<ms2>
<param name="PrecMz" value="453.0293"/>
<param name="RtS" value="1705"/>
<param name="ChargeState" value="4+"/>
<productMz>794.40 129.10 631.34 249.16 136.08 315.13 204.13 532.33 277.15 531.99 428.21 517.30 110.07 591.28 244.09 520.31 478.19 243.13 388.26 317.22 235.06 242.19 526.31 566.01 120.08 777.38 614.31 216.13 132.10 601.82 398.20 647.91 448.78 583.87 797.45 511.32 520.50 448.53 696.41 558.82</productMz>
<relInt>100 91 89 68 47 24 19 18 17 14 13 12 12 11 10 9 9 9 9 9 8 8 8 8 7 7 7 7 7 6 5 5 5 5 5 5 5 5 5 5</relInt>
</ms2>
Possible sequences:
1. SKDAIKKKLTGIKHEL [0.90]
Modifications: none
Chemical formula: C81H145N23O23
Theoretical neutral mass: 1808.0884 Da
Precursor error: -0.2 ppm
Cleavages seen: 7 of 15
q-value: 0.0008
Protein: Cofilin-1 (CFL1, P23528)
Protein positions: 120-135
Organism: Homo sapiens
Measured neutral mass: 1808.088 Da
Assignments:
- H immonium, 110.07
- y1, 132.10
- b2, 216.13
- y2-H2O, 243.13
- y3, 398.20
- prec-H2O 4+, 448.53
- prec-NH3 4+, 448.78
- y14 3+, 531.99
- y14 3+ iso1, 532.33
- y10 2+, 583.87
- y11 2+, 647.91
- y6, 696.41
- y7, 797.45

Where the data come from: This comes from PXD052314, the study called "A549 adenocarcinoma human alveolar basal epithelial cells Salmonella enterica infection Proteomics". Organisms in this study: Escherichia coli and Homo sapiens. No enzymatic digestion preceded the measurement of these peptides. Recorded with HCD fragmentation (instrument: Orbitrap Exploris 480).